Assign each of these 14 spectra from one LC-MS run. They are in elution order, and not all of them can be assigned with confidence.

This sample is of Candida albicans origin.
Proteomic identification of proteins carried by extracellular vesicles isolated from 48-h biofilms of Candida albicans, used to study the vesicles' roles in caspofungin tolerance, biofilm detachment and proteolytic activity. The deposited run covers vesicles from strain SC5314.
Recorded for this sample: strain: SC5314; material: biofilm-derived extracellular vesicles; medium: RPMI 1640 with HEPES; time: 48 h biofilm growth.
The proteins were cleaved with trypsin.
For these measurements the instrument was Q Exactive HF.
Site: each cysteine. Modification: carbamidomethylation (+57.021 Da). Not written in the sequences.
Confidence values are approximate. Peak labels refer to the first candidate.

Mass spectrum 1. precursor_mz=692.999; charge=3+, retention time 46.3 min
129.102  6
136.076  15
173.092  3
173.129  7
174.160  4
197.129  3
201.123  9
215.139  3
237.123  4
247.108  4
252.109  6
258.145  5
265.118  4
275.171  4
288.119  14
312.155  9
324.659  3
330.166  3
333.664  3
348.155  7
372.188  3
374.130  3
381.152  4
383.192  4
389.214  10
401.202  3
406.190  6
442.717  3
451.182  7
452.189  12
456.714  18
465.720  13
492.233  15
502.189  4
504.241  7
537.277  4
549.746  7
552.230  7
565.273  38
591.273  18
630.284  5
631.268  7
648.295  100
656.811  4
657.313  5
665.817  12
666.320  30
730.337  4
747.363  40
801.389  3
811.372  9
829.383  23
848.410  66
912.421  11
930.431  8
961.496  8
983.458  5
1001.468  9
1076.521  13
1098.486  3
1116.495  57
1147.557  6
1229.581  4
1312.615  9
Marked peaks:
| m/z | ion |
|---|---|
| 129.102 | y1-H2O |
| 136.076 | Imm-Y |
| 173.092 | internal-TA |
| 173.129 | internal-TV-CO |
| 197.129 | internal-IT-H2O |
| 201.123 | internal-TV |
| 215.139 | internal-IT |
| 237.123 | internal-TY-CO |
| 247.108 | internal-TY-H2O |
| 252.109 | b2 |
| 258.145 | y2-NH3 |
| 265.118 | internal-TY |
| 275.171 | y2 |
| 288.119 | internal-TAD |
| 312.155 | internal-DIT-H2O |
| 324.659 | b6-H2O^2+ |
| 330.166 | internal-DIT |
| 333.664 | b6^2+ |
| 372.188 | y3-NH3 |
| 374.130 | internal-GSDN |
| 381.152 | b3 |
| 389.214 | y3 |
| 401.202 | internal-TADI |
| 406.190 | b7-H2O^2+ |
| 451.182 | internal-YTAD |
| 452.189 | b4 |
| 456.714 | b8-H2O^2+ |
| 465.720 | b8^2+ |
| 492.233 | b9-H2O^2+ |
| 504.241 | y4 |
| 537.277 | a5 |
| 549.746 | b10-H2O^2+ |
| 565.273 | b5 |
| 591.273 | y5 |
| 630.284 | y6-H2O |
| 631.268 | y6-NH3 |
| 648.295 | y6 |
| 656.811 | b12-H2O^2+ |
| 657.313 | b12-H2O^2+ M+1 |
| 665.817 | b12^2+ |
| 666.320 | b6 |
| 730.337 | y7-NH3 |
| 747.363 | y7 |
| 801.389 | a7 |
| 811.372 | b7-H2O |
| 829.383 | b7 |
| 848.410 | y8 |
| 912.421 | b8-H2O |
| 930.431 | b8 |
| 961.496 | y9 |
| 983.458 | b9-H2O |
| 1001.468 | b9 |
| 1076.521 | y10 |
| 1098.486 | b10-H2O |
| 1116.495 | b10 |
| 1147.557 | y11 |
| 1229.581 | b11 |
| 1312.615 | b12-H2O |
Match: HNEAITYTADITVGSDNQK
Match confidence: 0.99
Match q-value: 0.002 | Protein: Secreted aspartic protease 5 (SAP5, P43094) | Residues whose order the peaks leave open: H1-N2, Q18-K19

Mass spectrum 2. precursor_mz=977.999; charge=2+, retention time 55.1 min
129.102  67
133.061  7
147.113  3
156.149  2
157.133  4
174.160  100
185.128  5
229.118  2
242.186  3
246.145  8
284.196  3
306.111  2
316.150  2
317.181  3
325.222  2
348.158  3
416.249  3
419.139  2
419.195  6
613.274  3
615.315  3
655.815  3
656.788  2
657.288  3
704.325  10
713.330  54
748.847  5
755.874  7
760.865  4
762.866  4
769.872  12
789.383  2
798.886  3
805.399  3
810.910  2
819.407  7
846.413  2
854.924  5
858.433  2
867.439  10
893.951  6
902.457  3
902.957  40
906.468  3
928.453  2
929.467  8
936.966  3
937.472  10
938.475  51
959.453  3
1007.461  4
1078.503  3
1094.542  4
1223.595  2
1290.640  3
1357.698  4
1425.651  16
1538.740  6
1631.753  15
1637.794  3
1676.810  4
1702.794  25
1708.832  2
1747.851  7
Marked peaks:
| m/z | ion |
|---|---|
| 133.061 | y1 |
| 229.118 | y2-NH3 |
| 246.145 | y2 |
| 284.196 | internal-IVA |
| 306.111 | internal-SM[Oxidation]A |
| 316.150 | internal-SDI |
| 317.181 | y3 |
| 325.222 | internal-PVK |
| 348.158 | b3 |
| 416.249 | y4 |
| 419.139 | internal-SESD |
| 419.195 | b4 |
| 615.315 | b6 |
| 655.815 | b12^2+ |
| 704.325 | b13-H2O^2+ |
| 713.330 | b13^2+ |
| 760.865 | b14-H2O^2+ |
| 769.872 | b14^2+ |
| 819.407 | b15^2+ |
| 846.413 | b16-NH3^2+ |
| 854.924 | b16^2+ |
| 902.457 | b17-H2O^2+ |
| 902.957 | b17-NH3^2+ |
| 906.468 | b8 |
| 1094.542 | b10 |
| 1223.595 | b11 |
| 1425.651 | b13 |
| 1538.740 | b14 |
| 1637.794 | b15 |
| 1708.832 | b16 |
Match: ISM[Oxidation]APVKYTSESDIVAIN as its M+1 isotope
Match confidence: 0.99
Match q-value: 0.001 | Protein: Secreted aspartic protease 5 (SAP5, P43094) | Residues whose order the peaks leave open: I1-M3, P5-V6, K7-Y8, T9-S10

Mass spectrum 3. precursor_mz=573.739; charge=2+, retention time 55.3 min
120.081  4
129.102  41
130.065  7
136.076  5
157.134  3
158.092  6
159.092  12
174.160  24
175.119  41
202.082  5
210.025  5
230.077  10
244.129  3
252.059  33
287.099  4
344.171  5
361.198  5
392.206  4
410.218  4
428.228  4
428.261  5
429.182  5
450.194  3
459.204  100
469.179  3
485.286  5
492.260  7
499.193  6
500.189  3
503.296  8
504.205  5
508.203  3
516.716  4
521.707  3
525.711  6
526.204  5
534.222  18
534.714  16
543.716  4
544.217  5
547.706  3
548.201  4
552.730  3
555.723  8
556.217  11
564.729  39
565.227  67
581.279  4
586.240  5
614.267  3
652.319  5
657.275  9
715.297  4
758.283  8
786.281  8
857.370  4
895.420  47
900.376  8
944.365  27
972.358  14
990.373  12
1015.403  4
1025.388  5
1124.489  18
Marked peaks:
| m/z | ion |
|---|---|
| 136.076 | Imm-Y |
| 158.092 | y1-NH3 |
| 159.092 | Imm-W |
| 175.119 | y1 |
| 252.059 | b2 |
| 344.171 | y2-NH3 |
| 361.198 | y2 |
| 508.203 | y8-NH3^2+ |
| 516.716 | y8^2+ |
| 564.729 | p-H2O^2+ |
| 565.227 | p-NH3^2+ |
| 581.279 | y4 |
| 652.319 | y5 |
| 758.283 | a7 |
| 786.281 | b7 |
| 895.420 | y7 |
| 944.365 | a8 |
| 972.358 | b8 |
| 1015.403 | y8-NH3 |
Match: NDGWAGYWR and a sodium ion in place of a proton (+21.982 Da), position not fixed by the fragments
Match confidence: 0.90
Protein: pH-regulated antigen PRA1 (PRA1, P87020)

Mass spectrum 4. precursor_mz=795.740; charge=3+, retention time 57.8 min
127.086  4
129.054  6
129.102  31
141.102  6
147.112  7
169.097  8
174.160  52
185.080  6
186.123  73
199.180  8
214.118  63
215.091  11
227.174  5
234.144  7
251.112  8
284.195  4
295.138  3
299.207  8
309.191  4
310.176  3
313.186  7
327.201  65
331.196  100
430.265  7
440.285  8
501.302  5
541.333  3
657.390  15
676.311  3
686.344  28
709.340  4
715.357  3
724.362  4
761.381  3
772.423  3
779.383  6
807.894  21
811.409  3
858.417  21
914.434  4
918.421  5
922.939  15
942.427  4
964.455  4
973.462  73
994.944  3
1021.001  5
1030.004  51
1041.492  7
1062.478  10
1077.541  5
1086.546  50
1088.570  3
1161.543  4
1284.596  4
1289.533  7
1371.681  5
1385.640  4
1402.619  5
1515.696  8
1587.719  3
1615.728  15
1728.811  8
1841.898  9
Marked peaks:
| m/z | ion |
|---|---|
| 129.102 | y1-H2O |
| 147.112 | y1 |
| 186.123 | a2 |
| 199.180 | internal-LI-CO |
| 214.118 | b2 |
| 227.174 | internal-LI |
| 234.144 | y2 |
| 299.207 | a3 |
| 309.191 | b3-H2O |
| 310.176 | b3-NH3 |
| 313.186 | y3-H2O |
| 327.201 | b3 |
| 331.196 | y3 |
| 430.265 | y4 |
| 440.285 | b4 |
| 501.302 | y5 |
| 541.333 | b5 |
| 657.390 | y7 |
| 686.344 | y14^2+ |
| 772.423 | y8 |
| 779.383 | y15^2+ |
| 807.894 | y16^2+ |
| 811.409 | b8-NH3 |
| 858.417 | y17^2+ |
| 914.434 | y18-NH3^2+ |
| 922.939 | y18^2+ |
| 964.455 | y19-H2O^2+ |
| 973.462 | y19^2+ |
| 1021.001 | y20-H2O^2+ |
| 1030.004 | y20^2+ |
| 1077.541 | y21-H2O^2+ |
| 1086.546 | y21^2+ |
| 1371.681 | y14 |
| 1728.811 | b16 |
Match: NVLITETGWPSRGDSN[Deamidated]GVAVPSK
Match confidence: 0.98
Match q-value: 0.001 | Protein: Cell surface mannoprotein MP65 (MP65, Q59XX2) | Residues whose order the peaks leave open: N1-V2, P10-S15, G17-V18

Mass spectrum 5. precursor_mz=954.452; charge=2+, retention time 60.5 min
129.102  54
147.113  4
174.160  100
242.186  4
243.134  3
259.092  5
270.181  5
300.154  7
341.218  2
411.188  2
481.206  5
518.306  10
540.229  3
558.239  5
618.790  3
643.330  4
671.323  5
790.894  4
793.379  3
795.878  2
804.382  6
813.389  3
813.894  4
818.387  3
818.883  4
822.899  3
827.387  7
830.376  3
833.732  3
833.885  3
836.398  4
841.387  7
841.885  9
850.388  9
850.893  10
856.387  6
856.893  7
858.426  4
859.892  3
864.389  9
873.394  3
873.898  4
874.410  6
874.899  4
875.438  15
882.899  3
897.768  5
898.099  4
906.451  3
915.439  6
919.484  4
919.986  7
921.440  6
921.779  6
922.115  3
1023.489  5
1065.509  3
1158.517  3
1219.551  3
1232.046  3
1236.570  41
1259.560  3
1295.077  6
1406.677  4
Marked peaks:
| m/z | ion |
|---|---|
| 129.102 | y1-H2O |
| 147.113 | y1 |
| 259.092 | b2 |
| 540.229 | b5-H2O |
| 558.239 | b5 |
| 618.790 | y10^2+ |
| 643.330 | a6 |
| 671.323 | b6 |
| 1219.551 | y10-NH3 |
| 1236.570 | y10 |
| 1406.677 | y12 |
Match: EELEGIPEDTLNQYEK as its M+1 isotope
Match confidence: 0.65

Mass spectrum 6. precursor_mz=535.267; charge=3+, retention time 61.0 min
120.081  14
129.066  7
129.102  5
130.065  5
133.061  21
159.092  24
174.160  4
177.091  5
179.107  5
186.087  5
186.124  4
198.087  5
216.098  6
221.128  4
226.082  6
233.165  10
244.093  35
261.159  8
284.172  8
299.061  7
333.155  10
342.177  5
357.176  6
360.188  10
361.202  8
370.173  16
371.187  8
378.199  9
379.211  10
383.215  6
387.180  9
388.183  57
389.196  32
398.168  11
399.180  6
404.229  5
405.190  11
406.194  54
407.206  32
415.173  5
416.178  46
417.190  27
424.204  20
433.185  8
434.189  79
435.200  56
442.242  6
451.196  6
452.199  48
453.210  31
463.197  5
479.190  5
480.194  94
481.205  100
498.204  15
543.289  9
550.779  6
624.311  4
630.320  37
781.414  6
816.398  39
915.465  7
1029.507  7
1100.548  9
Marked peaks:
| m/z | ion |
|---|---|
| 120.081 | Imm-F |
| 129.102 | y1-H2O |
| 159.092 | Imm-W |
| 216.098 | a2 |
| 226.082 | b2-H2O |
| 244.093 | b2 |
| 284.172 | y2 |
| 357.176 | b3 |
| 442.242 | y4 |
| 543.289 | y5 |
| 550.779 | y10^2+ |
| 624.311 | y11^2+ |
| 630.320 | y6 |
| 816.398 | y7 |
| 915.465 | y8 |
| 1029.507 | y9 |
| 1100.548 | y10 |
Match: N[Deamidated]QLFANVWSTSAHK
Match confidence: 0.80
Other contenders: NQ[Deamidated]LFANVWSTSAHK (prob. 0.15)
The doubt is over which residue is modified.
Protein: Secreted aspartic protease 6 (SAP6, Q5AC08)

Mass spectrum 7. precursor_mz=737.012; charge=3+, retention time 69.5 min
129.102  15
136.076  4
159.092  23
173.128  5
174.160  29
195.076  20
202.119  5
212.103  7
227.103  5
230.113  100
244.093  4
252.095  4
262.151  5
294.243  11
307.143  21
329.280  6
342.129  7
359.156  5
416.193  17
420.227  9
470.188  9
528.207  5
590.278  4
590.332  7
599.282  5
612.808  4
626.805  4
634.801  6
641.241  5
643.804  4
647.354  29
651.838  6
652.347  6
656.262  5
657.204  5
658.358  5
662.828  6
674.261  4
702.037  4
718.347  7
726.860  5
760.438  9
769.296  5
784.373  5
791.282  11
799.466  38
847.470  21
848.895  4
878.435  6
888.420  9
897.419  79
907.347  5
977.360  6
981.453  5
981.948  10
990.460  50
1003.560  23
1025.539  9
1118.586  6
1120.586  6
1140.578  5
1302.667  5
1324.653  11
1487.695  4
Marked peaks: no assignments
Match: unidentified

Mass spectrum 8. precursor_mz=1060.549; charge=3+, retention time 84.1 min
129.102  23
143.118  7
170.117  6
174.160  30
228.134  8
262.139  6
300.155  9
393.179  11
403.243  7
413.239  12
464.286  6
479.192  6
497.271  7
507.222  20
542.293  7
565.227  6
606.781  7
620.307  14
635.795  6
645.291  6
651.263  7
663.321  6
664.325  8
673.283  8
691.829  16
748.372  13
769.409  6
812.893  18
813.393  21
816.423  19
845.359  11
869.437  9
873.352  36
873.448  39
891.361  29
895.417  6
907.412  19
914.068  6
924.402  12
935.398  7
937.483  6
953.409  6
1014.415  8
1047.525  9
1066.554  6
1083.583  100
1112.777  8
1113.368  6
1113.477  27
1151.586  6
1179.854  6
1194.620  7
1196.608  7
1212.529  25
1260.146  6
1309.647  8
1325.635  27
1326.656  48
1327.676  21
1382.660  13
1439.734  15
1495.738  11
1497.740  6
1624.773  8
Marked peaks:
| m/z | ion |
|---|---|
| 129.102 | y1-H2O |
| 228.134 | internal-LN |
| 262.139 | y2 |
| 300.155 | internal-GIE |
| 393.179 | y3 |
| 413.239 | internal-IGIE |
| 464.286 | internal-PLGPV |
| 507.222 | y4 |
| 542.293 | y10^2+ |
| 606.781 | b11^2+ |
| 620.307 | y5 |
| 663.321 | b12^2+ |
| 691.829 | b13^2+ |
| 748.372 | b14^2+ |
| 812.893 | b15^2+ |
| 813.393 | b15^2+ M+1 |
| 816.423 | y7 |
| 869.437 | b16^2+ |
| 873.448 | y8 |
| 1014.415 | b9 |
| 1047.525 | b19^2+ |
| 1066.554 | y10-NH3 |
| 1083.583 | y10 |
| 1113.477 | b10 |
| 1194.620 | y11-H2O |
| 1309.647 | y12-NH3 |
| 1325.635 | b12 |
| 1326.656 | y12 |
| 1382.660 | b13 |
| 1495.738 | b14 |
| 1624.773 | b15 |
Match: KYGGNEYSDVVIGIELLNEPLGPVLNMDK as its M+3 isotope
Match confidence: 0.99
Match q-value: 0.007 | Protein: Glucan 1,3-beta-glucosidase (XOG1, P29717) | Residues whose order the peaks leave open: K1-D9, N18-E19, P20-L21, P23-V24, D28-K29

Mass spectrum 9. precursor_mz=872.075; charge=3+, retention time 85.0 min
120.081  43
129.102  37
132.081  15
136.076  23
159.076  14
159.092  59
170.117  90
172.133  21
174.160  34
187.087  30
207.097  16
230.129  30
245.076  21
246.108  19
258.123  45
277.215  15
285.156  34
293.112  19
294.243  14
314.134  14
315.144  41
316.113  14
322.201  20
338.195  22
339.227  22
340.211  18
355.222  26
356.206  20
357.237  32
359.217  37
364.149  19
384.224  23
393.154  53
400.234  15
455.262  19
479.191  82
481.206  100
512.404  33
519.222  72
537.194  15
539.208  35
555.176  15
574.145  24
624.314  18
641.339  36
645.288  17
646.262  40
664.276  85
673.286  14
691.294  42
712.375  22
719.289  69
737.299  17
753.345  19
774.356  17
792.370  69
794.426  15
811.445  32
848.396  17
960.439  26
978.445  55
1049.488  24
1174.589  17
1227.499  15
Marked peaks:
| m/z | ion |
|---|---|
| 120.081 | Imm-F |
| 136.076 | Imm-Y |
| 159.092 | Imm-W |
| 207.097 | y2 |
| 230.129 | a2 |
| 246.108 | y3-H2O |
| 258.123 | b2 |
| 285.156 | internal-GIN |
| 314.134 | internal-PDT |
| 315.144 | b3 |
| 316.113 | internal-DEA |
| 364.149 | internal-YEA |
| 384.224 | internal-GINV |
| 624.314 | b6-NH3 |
| 641.339 | b6 |
| 646.262 | y7-H2O |
| 664.276 | y7 |
| 712.375 | b7 |
| 774.356 | y8-H2O |
| 792.370 | y8 |
| 811.445 | b8 |
| 848.396 | y23^3+ |
| 960.439 | y9-H2O |
| 978.445 | y9 |
| 1049.488 | y10 |
| 1174.589 | b11 |
Match: AWGINVAVYEAFDEAWKPDTSGTS
Match confidence: 0.90
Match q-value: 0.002 | Protein: Glucan 1,3-beta-glucosidase BGL2 (BGL2, Q5AMT2) | Residues whose order the peaks leave open: I4-V6, Y9-A11, F12-E14, P18-G22, T23-S24

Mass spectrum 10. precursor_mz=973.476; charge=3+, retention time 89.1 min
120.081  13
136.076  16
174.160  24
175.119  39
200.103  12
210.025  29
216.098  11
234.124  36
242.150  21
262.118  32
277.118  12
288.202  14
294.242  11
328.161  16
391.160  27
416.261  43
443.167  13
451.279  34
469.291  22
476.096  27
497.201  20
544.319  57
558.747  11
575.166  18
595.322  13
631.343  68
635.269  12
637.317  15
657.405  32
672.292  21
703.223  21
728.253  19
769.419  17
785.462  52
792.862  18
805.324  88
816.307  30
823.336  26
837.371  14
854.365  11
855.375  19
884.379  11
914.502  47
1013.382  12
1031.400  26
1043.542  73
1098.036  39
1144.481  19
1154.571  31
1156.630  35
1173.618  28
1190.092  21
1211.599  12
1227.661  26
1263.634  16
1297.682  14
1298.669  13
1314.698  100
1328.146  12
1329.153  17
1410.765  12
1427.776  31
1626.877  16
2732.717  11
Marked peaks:
| m/z | ion |
|---|---|
| 120.081 | Imm-F |
| 136.076 | Imm-Y |
| 234.124 | a2 |
| 262.118 | b2 |
| 391.160 | b3 |
| 637.317 | y5 |
| 1098.036 | y19^2+ |
| 1154.571 | y20^2+ |
| 1190.092 | y21^2+ |
| 1211.599 | y10 |
| 1263.634 | y22^2+ |
| 1328.146 | y23^2+ |
Match: NFEFAIFTGDVVDHLLLSCTPEYTK as its M+2 isotope
Match confidence: 0.90
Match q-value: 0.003 | Protein: Asm3p (ASM3, Q5ABD3) | Residues whose order the peaks leave open: N1-F2, F7-L15, L16-T20, P21-K25

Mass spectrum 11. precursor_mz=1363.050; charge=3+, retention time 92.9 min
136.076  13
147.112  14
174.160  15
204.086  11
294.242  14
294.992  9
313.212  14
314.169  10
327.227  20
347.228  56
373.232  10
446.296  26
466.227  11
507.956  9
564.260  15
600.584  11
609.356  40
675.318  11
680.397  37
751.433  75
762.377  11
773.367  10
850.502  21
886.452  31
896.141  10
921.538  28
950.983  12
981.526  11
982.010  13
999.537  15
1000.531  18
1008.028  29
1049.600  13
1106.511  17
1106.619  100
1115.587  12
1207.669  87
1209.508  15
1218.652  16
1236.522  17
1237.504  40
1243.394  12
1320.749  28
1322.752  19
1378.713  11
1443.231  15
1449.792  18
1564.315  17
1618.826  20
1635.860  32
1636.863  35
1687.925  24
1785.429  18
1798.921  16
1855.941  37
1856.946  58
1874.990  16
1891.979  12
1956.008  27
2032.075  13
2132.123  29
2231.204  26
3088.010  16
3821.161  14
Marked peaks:
| m/z | ion |
|---|---|
| 136.076 | Imm-Y |
| 147.112 | y1 |
| 314.169 | internal-AEI |
| 347.228 | y3 |
| 446.296 | y4 |
| 609.356 | y5 |
| 680.397 | y6 |
| 751.433 | y7 |
| 850.502 | y8 |
| 886.452 | b9 |
| 921.538 | y9 |
| 981.526 | b10-H2O |
| 999.537 | b10 |
| 1049.600 | y10 |
| 1106.619 | y11 |
| 1207.669 | y12 |
| 1320.749 | y13 |
| 1378.713 | b13 |
| 1449.792 | y14 |
| 1618.826 | y16-NH3 |
| 1635.860 | y16 |
| 1636.863 | y16 M+1 |
| 1687.925 | b16 |
| 1798.921 | y17 |
| 1855.941 | y18 |
| 1856.946 | y18 M+1 |
Match: LSTAEIEAALIEHPIVGESAVVGYADELTGQAVAAYVSLK as its M+2 isotope
Match confidence: 0.99
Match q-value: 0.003 | Residues whose order the peaks leave open: L1-A9, I11-H13, P14-V16, G17-V22, A25-D26, S38-L39

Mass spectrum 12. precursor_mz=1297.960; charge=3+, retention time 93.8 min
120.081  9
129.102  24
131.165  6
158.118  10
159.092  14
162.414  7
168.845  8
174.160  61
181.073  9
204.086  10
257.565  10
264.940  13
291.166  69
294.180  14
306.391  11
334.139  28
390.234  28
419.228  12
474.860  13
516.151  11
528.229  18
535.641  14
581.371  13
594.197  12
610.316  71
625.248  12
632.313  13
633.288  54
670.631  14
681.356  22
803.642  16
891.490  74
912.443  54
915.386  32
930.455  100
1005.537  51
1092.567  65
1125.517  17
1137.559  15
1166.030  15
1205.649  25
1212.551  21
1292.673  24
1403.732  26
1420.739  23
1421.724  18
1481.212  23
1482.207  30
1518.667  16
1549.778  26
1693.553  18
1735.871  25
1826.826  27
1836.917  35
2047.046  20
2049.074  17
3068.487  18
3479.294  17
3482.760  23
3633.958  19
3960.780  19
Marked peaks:
| m/z | ion |
|---|---|
| 120.081 | Imm-F |
| 129.102 | y1-H2O |
| 159.092 | Imm-W |
| 291.166 | y3 |
| 334.139 | b3 |
| 390.234 | y4 |
| 528.229 | internal-PATEE |
| 610.316 | y6 |
| 633.288 | b6 |
| 681.356 | y7 |
| 891.490 | y9 |
| 912.443 | b9-H2O |
| 930.455 | b9 |
| 1005.537 | y10 |
| 1092.567 | y11 |
| 1205.649 | y12 |
| 1292.673 | y13 |
| 1420.739 | y14 |
| 1481.212 | y27^2+ |
| 1549.778 | y15 |
| 1735.871 | y16 |
| 1826.826 | b17-H2O |
| 1836.917 | y17 |
| 2047.046 | y19 |
Match: FADLADPSIPATEESWNPITWEQSLSNPLAGYVGSK as its M+1 isotope
Match confidence: 0.85
Other contenders: FADLADPSIPATEESWN[Deamidated]PITWEQSLSNPLAGYVGSK (prob. 0.05)
Deamidation and a 13C precursor both add about 1 Da.
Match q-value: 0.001 | Protein: Putative NADPH-dependent methylglyoxal reductase GRP2 (GRP2, P83775) | Residues whose order the peaks leave open: F1-D3, L4-D6, P7-I9, P10-N17, P18-I19, P28-L29, G31-Y32, G34-K36

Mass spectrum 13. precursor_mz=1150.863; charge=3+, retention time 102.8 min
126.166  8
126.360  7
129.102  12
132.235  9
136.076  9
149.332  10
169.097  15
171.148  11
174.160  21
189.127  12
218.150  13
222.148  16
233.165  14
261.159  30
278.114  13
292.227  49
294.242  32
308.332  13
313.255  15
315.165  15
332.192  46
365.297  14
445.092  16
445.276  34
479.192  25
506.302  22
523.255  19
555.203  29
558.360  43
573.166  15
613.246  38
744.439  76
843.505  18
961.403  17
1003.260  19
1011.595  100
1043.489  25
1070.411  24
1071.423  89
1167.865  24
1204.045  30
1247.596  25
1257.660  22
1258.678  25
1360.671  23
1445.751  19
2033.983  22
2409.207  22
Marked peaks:
| m/z | ion |
|---|---|
| 129.102 | y1-H2O |
| 136.076 | Imm-Y |
| 218.150 | y2 |
| 233.165 | a2 |
| 261.159 | b2 |
| 315.165 | y3-NH3 |
| 332.192 | y3 |
| 445.276 | y4 |
| 506.302 | y9^2+ |
| 523.255 | internal-FVFE |
| 558.360 | y5 |
| 744.439 | y6 |
| 843.505 | y7 |
| 1011.595 | y9 |
| 1043.489 | b8 |
| 1257.660 | y11 |
Match: IFVFEFEMPSDTNGN[Deamidated]GYNQDMPAVWLLNAK as its M+2 isotope
Match confidence: 0.40
Other contenders: IFVFEFEMPSDTN[Deamidated]GNGYNQDMPAVWLLNAK as its M+2 isotope (prob. 0.40); IFVFEFEMPSDTNGNGYN[Deamidated]QDMPAVWLLNAK as its M+2 isotope (prob. 0.05)
Protein: Probable circularly permuted 1,3-beta-glucanase TOS1 (TOS1, A0A1D8PJA8)

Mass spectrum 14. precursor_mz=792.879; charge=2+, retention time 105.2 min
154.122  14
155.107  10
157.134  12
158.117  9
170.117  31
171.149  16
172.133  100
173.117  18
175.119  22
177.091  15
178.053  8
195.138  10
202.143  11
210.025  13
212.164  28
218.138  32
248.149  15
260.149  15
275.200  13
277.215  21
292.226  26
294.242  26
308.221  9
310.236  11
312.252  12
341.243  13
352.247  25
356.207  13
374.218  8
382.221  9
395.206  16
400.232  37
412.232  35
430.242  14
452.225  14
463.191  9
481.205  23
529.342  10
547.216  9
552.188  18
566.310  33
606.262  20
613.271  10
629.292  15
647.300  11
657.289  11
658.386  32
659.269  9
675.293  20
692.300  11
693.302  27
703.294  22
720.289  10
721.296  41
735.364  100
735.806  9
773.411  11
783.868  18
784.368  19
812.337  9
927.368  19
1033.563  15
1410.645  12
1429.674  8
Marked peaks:
| m/z | ion |
|---|---|
| 175.119 | y1 |
| 529.342 | y4 |
| 552.188 | b5 |
| 658.386 | y5 |
| 773.411 | y6 |
| 783.868 | p-H2O^2+ |
| 784.368 | p-NH3^2+ |
| 812.337 | b7 |
| 927.368 | b8 |
| 1033.563 | y8 |
| 1410.645 | b12 |
Match: DGLEDFLDELLQR plus a sodium ion in place of a proton (+21.982 Da), site not determined
Match confidence: 0.40